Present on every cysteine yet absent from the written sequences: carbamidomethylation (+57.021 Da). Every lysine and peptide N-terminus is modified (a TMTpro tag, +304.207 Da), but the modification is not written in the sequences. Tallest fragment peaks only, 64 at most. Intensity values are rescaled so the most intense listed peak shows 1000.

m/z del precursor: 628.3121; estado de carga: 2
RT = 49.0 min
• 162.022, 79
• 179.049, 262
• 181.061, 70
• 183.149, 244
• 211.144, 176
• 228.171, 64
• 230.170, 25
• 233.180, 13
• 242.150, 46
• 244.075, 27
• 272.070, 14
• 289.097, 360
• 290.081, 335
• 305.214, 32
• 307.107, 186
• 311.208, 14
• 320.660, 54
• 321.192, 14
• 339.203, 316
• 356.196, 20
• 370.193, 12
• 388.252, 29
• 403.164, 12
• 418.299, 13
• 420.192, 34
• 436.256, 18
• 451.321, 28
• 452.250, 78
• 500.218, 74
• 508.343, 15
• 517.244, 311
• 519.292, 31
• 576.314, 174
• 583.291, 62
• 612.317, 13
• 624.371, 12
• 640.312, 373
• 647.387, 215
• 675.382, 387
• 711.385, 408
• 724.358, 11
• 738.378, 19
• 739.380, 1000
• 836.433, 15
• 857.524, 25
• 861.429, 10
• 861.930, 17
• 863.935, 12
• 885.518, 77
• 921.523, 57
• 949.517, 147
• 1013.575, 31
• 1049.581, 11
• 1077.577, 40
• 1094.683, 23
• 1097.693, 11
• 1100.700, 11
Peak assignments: 179.05 y1 +C; 307.11 y2 +Q; 420.19 y3 +L; 517.24 y4 +P; 452.25 b1 +M[Oxidation]; 583.29 b2 +M; 640.31 b3 +G; 739.38 b4 +V; 836.43 b5 +P; 949.52 b6 +L; 1077.58 b7 +Q; 289.10 y2-H2O; 290.08 y2-NH3; 403.16 y3-NH3; 500.22 y4-NH3; 519.29 b2-CH4SO; 576.31 b3-CH4SO; 675.38 b4-CH4SO; 885.52 b6-CH4SO; 1013.58 b7-CH4SO; 612.32 a3; 711.39 a4; 921.52 a6; 1049.58 a7; 183.15 internal PL-CO; 211.14 internal PL; 242.15 internal LQ; 339.20 internal PLQ; 305.21 intact tag
Suggested sequence: M[Oxidation]MGVPLQC [0.80]; alternatively MM[Oxidation]GVPLQC [0.20]
The peaks do not settle the modification site.
Source protein: Glutamate decarboxylase 2 (Gad2, P48320); Residues: 397-404; Species: Mus musculus; Measured neutral mass: 1254.610 Da

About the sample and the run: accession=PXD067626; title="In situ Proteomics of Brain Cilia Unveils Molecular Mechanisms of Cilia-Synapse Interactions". The sample comes from Mus musculus. The proteins had been digested by trypsin. For these spectra the fragmentation method was HCD.